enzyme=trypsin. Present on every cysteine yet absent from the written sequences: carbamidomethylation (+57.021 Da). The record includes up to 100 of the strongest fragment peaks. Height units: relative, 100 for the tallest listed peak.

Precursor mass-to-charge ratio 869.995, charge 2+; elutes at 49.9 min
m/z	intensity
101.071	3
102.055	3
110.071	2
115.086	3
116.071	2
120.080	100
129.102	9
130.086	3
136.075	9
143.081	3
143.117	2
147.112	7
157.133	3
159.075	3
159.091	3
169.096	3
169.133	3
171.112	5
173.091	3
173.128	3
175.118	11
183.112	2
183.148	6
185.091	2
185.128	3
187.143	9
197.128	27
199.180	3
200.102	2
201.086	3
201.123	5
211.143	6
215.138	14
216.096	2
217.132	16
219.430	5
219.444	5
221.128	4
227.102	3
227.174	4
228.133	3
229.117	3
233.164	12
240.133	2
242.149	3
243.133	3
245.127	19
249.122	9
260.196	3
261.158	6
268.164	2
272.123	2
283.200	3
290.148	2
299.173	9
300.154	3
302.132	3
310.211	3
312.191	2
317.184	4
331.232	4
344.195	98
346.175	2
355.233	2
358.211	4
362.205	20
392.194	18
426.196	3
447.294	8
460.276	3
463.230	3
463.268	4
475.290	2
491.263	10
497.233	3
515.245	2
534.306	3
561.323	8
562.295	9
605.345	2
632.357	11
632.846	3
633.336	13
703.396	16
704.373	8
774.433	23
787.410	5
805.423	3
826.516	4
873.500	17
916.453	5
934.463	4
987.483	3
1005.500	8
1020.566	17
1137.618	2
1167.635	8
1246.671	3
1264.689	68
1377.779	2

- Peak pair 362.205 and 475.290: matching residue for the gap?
  Delta = 113.085; match: leucine or isoleucine (L/I) (residue mass 113.084).

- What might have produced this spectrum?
  LTFLPFFVAAATEALK
Chance of being right: 0.99

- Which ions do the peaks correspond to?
  y1 at 147.112; y2 at 260.196; y3 at 331.232; y4 at 460.276; y5 at 561.323; y6 at 632.357; y7 at 703.396; y8 at 774.433; y9 at 873.500; y10 at 1020.566; y11 at 1167.635; y12 at 1264.689; y12 2+ at 632.846; y13 at 1377.779; b2 at 215.138; b3 at 362.205; b4 at 475.290; y1-H2O at 129.102; y1-NH3 at 130.086; y12-H2O at 1246.671; b2-H2O at 197.128; b3-H2O at 344.195; a2 at 187.143; a4 at 447.294; internal AA-CO at 115.086; internal AA at 143.081; internal VA-CO at 143.117; internal AL-CO at 157.133; internal VA at 171.112; internal AT at 173.091; internal LP-CO at 183.148; internal AL at 185.128; internal EA at 201.086; internal LP at 211.143; internal PF-CO at 217.132; internal TF-CO at 221.128; internal FL-CO at 233.164; internal VAA at 242.149; internal PF at 245.127; internal TF at 249.122; internal FL at 261.158; internal ATE at 302.132; internal FLP at 358.211; internal PFF at 392.194; internal PFFV at 491.263; internal PFFVAA at 633.336; imm(E) at 102.055; imm(F) at 120.080

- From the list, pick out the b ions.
  b2, b3 and b4.

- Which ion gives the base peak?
  m/z 120.080 = imm(F); the immonium ion of phenylalanine.

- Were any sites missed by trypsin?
  No.